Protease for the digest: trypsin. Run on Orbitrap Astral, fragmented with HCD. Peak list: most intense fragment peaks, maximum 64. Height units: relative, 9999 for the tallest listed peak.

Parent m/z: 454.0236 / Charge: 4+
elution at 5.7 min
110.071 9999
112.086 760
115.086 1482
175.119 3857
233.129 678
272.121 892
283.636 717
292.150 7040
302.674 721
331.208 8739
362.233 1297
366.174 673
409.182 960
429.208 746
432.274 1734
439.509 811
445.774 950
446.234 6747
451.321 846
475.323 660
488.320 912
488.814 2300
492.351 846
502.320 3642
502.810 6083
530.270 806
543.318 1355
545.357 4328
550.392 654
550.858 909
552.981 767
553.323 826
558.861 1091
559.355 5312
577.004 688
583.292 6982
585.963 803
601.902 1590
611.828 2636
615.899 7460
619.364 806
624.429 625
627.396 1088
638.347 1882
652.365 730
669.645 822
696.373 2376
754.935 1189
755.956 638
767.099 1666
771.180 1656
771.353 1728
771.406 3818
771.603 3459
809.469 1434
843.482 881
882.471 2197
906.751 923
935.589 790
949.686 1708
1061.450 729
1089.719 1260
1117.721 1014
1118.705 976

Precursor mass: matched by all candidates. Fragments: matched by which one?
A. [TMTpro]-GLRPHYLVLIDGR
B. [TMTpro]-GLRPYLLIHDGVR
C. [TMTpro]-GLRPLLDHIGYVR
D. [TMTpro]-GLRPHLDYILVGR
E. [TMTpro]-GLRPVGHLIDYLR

Pick B, [TMTpro]-GLRPYLLIHDGVR. Series b and y, matched ions: 4 for A, 14 for B, 4 for C, 5 for D and 4 for E.

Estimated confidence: 0.99
Fragment annotation:
- 110.071: imm. H
- 112.086: imm. R-NH3
- 175.119: y1+
- 272.121: internal DGV
- 283.636: y5-NH3++
- 292.150: y5++
- 331.208: y3+
- 362.233: b1+
- 366.174: internal IHD
- 409.182: internal HDGV
- 429.208: y4-NH3+
- 446.234: y4+
- 475.323: b2+
- 502.810: b6++
- 543.318: y9++
- 559.355: b7++
- 583.292: y5+
- 615.899: b8++
- 696.373: y6+
- 809.469: y7+
- 1117.721: b7+